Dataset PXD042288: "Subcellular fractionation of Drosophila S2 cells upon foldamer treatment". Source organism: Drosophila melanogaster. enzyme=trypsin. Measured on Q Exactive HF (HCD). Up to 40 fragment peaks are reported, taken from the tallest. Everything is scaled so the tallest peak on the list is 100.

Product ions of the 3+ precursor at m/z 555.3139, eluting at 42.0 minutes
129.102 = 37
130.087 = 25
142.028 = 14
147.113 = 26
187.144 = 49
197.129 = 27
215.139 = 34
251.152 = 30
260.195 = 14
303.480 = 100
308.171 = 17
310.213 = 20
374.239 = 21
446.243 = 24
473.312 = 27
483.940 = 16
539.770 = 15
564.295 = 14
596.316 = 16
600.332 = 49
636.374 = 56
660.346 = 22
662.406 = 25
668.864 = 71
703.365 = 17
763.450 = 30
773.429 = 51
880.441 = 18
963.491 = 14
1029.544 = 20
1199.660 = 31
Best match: LTLHGLQQHYVNLK
How sure: confident
Modifications: none
Error: -0.4 ppm
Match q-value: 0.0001
Species: Drosophila melanogaster
Neutral mass: 1662.920 Da
Explained peaks: 129.10: y1-H2O, 130.09: y1-NH3, 147.11: y1, 187.14: a2, 197.13: b2-H2O, 215.14: b2, 251.15: internal-LH, 260.20: y2, 308.17: internal-LHG, 310.21: b3-H2O, 374.24: y3, 446.24: y11^3+, 473.31: y4, 483.94: y12^3+, 596.32: b10^2+, 600.33: y10^2+, 636.37: y5, 660.35: y11-NH3^2+, 668.86: y11^2+, 763.45: b7, 773.43: y6, 1029.54: y8, 1199.66: y10